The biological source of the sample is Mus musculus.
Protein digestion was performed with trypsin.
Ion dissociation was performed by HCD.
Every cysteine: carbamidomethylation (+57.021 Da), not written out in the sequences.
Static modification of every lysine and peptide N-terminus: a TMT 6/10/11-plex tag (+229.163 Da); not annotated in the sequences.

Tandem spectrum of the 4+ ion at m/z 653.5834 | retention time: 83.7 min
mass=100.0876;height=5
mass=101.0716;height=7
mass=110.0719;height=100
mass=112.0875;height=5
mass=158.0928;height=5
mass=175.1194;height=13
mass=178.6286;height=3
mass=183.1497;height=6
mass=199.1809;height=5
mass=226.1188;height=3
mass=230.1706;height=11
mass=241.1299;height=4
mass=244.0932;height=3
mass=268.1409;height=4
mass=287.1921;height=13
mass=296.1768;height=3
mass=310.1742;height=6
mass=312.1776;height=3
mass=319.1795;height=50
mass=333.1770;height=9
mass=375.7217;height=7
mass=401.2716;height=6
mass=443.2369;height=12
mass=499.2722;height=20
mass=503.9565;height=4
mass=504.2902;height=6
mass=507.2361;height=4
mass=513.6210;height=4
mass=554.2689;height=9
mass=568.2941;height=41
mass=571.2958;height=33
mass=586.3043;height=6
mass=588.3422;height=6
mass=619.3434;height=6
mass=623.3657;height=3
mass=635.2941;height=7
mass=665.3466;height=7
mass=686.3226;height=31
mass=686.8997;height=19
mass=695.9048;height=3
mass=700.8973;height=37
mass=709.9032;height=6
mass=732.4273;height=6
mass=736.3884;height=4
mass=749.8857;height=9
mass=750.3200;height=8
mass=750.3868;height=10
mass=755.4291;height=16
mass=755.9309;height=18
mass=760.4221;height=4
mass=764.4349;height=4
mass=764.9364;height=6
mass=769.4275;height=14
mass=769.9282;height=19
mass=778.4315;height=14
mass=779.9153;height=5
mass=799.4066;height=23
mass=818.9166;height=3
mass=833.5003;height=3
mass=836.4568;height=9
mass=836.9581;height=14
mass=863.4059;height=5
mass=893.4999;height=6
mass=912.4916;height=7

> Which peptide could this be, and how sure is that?
GPDS[+79.9663]PLLQRPQHLIDQGQM[+15.9949]R (high, 99%)

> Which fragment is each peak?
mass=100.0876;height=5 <unknown>
mass=101.0716;height=7 <immonium Q>
mass=110.0719;height=100 <immonium H>
mass=112.0875;height=5 <immonium R-NH3>
mass=158.0928;height=5 <y1-NH3>
mass=175.1194;height=13 <y1>
mass=178.6286;height=3 <unknown>
mass=183.1497;height=6 <unknown>
mass=199.1809;height=5 <unknown>
mass=226.1188;height=3 <int PQ>
mass=230.1706;height=11 <cleaved tag>
mass=241.1299;height=4 <unknown>
mass=244.0932;height=3 <int DQ>
mass=268.1409;height=4 <unknown>
mass=287.1921;height=13 <b1>
mass=296.1768;height=3 <unknown>
mass=310.1742;height=6 <unknown>
mass=312.1776;height=3 <unknown>
mass=319.1795;height=50 <unknown>
mass=333.1770;height=9 <unknown>
mass=375.7217;height=7 <unknown>
mass=401.2716;height=6 <unknown>
mass=443.2369;height=12 <y4-CH4SO>
mass=499.2722;height=20 <b3>
mass=503.9565;height=4 <unknown>
mass=504.2902;height=6 <unknown>
mass=507.2361;height=4 <y4>
mass=513.6210;height=4 <unknown>
mass=554.2689;height=9 <unknown>
mass=568.2941;height=41 <b4-H3PO4>
mass=571.2958;height=33 <y5-CH4SO>
mass=586.3043;height=6 <unknown>
mass=588.3422;height=6 <b9-H3PO4++>
mass=619.3434;height=6 <unknown>
mass=623.3657;height=3 <unknown>
mass=635.2941;height=7 <y5>
mass=665.3466;height=7 <b5-H3PO4>
mass=686.3226;height=31 <y6-CH4SO>
mass=686.8997;height=19 <unknown>
mass=695.9048;height=3 <unknown>
mass=700.8973;height=37 <b11-H3PO4++>
mass=709.9032;height=6 <unknown>
mass=732.4273;height=6 <unknown>
mass=736.3884;height=4 <unknown>
mass=749.8857;height=9 <b11++>
mass=750.3200;height=8 <y6>
mass=750.3868;height=10 <b11++ iso1>
mass=755.4291;height=16 <unknown>
mass=755.9309;height=18 <unknown>
mass=760.4221;height=4 <unknown>
mass=764.4349;height=4 <unknown>
mass=764.9364;height=6 <unknown>
mass=769.4275;height=14 <b12-H3PO4++>
mass=769.9282;height=19 <b12-H3PO4++ iso1>
mass=778.4315;height=14 <b6-H3PO4>
mass=779.9153;height=5 <unknown>
mass=799.4066;height=23 <y7-CH4SO>
mass=818.9166;height=3 <unknown>
mass=833.5003;height=3 <unknown>
mass=836.4568;height=9 <unknown>
mass=836.9581;height=14 <unknown>
mass=863.4059;height=5 <y7>
mass=893.4999;height=6 <unknown>
mass=912.4916;height=7 <y8-CH4SO>